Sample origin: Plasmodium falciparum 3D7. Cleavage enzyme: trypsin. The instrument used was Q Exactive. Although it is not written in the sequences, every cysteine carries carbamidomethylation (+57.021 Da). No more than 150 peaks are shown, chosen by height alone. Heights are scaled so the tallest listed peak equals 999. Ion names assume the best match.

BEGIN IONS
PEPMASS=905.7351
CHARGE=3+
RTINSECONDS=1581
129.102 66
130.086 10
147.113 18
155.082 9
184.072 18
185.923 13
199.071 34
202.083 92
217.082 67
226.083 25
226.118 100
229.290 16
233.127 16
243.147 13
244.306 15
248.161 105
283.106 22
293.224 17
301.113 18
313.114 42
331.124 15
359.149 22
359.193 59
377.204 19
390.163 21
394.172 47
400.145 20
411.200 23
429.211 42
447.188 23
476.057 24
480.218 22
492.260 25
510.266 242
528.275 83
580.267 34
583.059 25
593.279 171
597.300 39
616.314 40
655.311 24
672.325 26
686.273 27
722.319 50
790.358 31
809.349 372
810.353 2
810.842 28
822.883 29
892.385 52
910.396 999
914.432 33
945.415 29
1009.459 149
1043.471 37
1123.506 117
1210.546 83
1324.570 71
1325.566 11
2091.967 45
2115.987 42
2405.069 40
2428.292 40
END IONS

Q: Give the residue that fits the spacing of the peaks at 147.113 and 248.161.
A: gap=101.048; residue=threonine (T); residue mass=101.048

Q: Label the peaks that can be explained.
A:
y1 +K	147.113
y2 +T	248.161
y3 +E	377.204
y5 +SE	593.279
y6 +E	722.319
y7 +S	809.349
y8 +T	910.396
y9 +V	1009.459
y10 +N	1123.506
y11 +S	1210.546
y12 +N	1324.570
y16++	892.385
b3 +EGN	301.113
b4 +K	429.211
b5 +V	528.275
b7 +SG	672.325
y1-H2O	129.102
y1-NH3	130.086
y3-H2O	359.193
y8-NH3++	447.188
b3-H2O	283.106
b4-H2O	411.200
b5-H2O	510.266
b6-H2O	597.300
b7-NH3	655.311
b9-H2O	914.432
b10-H2O	1043.471
b18-NH3++	945.415
internal-GP	155.082
internal-NS-H2O	184.072
internal-SE-H2O	199.071
internal-NS	202.083
internal-SE	217.082
internal-NK	243.147
internal-ENS-H2O	313.114
internal-ENS	331.124
internal-PYE	390.163
y7 M+1	810.353
y12 M+1	1325.566

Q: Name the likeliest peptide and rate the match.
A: EGNKVSGPYENSENSNVTSESEETK
Match confidence: 0.99
Other contenders: none

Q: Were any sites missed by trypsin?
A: 1 (after K4).

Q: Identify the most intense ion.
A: You are looking at y8 at m/z 910.396, which corresponds to the last 8 residues (TSESEETK), charge 1+.

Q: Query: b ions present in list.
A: b3, b4, b5 and b7.

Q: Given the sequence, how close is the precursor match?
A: The m/z should be 905.7336 in theory, so the error is +1.6 ppm.